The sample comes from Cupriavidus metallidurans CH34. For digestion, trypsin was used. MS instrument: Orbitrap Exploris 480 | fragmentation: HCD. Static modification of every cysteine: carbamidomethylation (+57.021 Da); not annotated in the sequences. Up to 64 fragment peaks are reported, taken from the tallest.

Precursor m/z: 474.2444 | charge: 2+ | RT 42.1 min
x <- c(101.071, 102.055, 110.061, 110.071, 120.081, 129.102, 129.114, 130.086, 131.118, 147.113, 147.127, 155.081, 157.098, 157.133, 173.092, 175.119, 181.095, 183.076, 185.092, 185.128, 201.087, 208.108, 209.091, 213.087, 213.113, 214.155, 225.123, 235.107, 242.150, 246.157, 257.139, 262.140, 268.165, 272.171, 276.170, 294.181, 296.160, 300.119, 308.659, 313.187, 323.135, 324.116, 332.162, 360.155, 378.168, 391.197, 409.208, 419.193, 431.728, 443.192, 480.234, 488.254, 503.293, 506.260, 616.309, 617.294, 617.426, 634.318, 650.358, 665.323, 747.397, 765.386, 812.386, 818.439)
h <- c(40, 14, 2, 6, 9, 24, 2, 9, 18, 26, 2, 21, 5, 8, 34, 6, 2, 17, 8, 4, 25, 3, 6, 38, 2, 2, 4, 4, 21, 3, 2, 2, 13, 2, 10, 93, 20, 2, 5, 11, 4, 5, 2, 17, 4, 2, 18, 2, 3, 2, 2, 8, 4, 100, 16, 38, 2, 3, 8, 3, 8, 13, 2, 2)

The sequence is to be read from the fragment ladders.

From precursor m/z 474.2444 and charge 2+, the neutral mass comes to 946.474 Da.

y ions: C-terminus first, starting mass water plus a proton (19.018):
y1 147.113: +128.095 = K
y2 294.181: +147.068 = F
y3 409.208: +115.027 = D
y4 506.260: +97.052 = P
y5 634.318: +128.058 = Q
y6 747.397: +113.079 = L/I
y7 818.439: +71.042 = A
Whole peptide (MH+) minus the last y ion: 129.04 = E

The matching peptide is EALQPDFK; 946.476 Da is its calculated mass. The ladders do not distinguish L from I.

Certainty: 99%
Ions assigned: 101.071 = Q immonium; 102.055 = a1; 120.081 = F immonium; 129.102 = y1-H2O; 130.086 = y1-NH3; 147.113 = y1; 157.133 = internal AL-CO; 173.092 = a2; 183.076 = b2-H2O; 185.128 = internal AL; 201.087 = b2; 213.087 = internal PD; 214.155 = internal LQ-CO; 242.150 = internal LQ; 276.170 = y2-H2O; 294.181 = y2; 296.160 = b3-H2O; 308.659 = y5-H2O++; 313.187 = internal ALQ; 360.155 = internal PDF; 391.197 = y3-H2O; 409.208 = y3; 488.254 = y4-H2O; 506.260 = y4; 616.309 = y5-H2O; 617.294 = y5-NH3; 634.318 = y5; 747.397 = y6; 818.439 = y7
Further peaks fit a co-eluting peptide: SPDFSQIR, charge 2, m/z 475.24; its peaks: 175.119 = y1; 185.092 = b2; 300.119 = b3; 503.293 = y4; 650.358 = y5; 765.386 = y6